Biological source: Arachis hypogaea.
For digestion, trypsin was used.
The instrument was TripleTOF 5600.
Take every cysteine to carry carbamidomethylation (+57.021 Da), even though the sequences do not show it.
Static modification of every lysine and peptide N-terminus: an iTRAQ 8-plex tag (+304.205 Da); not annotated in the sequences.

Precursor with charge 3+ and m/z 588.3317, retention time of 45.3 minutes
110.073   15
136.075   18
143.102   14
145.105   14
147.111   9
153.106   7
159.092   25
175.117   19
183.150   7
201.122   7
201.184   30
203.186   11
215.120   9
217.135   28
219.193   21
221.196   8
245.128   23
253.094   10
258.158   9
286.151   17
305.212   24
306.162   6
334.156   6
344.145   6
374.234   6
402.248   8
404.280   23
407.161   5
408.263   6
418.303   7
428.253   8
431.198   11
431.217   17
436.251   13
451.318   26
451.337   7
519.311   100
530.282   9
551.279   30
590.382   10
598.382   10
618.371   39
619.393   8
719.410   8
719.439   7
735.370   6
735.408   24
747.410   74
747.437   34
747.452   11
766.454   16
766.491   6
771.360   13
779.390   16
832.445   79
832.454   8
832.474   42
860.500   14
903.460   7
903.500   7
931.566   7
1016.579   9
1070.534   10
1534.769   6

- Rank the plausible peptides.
  VDVELAPFWVQR
Confidence in the match: firm, 99%

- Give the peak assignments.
  - immonium W, 159.09
- y1, 175.12
- internal-PF-CO, 217.14
- internal-PF, 245.13
- y2-NH3, 286.15
- whole tag, 305.21
- internal-FW-CO, 306.16
- internal-FW, 334.16
- internal-DVE, 344.15
- y3, 402.25
- b1, 404.28
- b2, 519.31
- a3, 590.38
- b3, 618.37
- y5, 735.41
- b4, 747.41
- y6, 832.45
- b5, 860.50
- y7, 903.50
- y8, 1016.58

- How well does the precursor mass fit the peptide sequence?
  The error is +0.7 ppm, given a calculated m/z of 588.3313.